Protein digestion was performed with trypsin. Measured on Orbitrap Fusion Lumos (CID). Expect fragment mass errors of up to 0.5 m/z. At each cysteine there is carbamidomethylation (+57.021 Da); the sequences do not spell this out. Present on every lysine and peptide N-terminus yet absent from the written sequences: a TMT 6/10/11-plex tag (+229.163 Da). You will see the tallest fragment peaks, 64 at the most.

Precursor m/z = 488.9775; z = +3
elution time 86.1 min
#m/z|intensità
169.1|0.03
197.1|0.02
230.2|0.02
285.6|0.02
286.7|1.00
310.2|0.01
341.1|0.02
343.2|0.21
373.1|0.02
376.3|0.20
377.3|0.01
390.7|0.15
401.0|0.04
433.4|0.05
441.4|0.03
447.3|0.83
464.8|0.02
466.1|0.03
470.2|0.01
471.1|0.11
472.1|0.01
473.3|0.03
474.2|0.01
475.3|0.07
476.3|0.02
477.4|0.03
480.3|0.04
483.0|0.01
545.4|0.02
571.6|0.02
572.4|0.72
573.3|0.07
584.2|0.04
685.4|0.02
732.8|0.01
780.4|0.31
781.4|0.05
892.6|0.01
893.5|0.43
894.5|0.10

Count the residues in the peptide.
It contains 9 residues.

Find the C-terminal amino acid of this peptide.
Lysine, symbol K.

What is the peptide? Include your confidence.
QPEPVIPVK (confident, 99%)

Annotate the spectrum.
y1 376.3, y2 475.3, y3 572.4, y3^2 286.7, y4 685.4, y4^2 343.2, y6^2 441.4, b3 584.2, b5 780.4, b5^2 390.7, b6 893.5, b6^2 447.3, y1 iso1 377.3, y2 iso1 476.3, y3 iso1 573.3, b5 iso1 781.4, b6 iso1 894.5

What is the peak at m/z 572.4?
The identity of the m/z 572.4 peak is y3: the last 3 residues (PVK), charge 1+.

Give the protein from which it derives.
Pre-mRNA-splicing factor ATP-dependent RNA helicase PRP16 (DHX38, Q92620), residues 426 to 434.

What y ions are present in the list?
y1, y2, y3, y4 and y6.

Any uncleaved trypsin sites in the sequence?
No missed sites.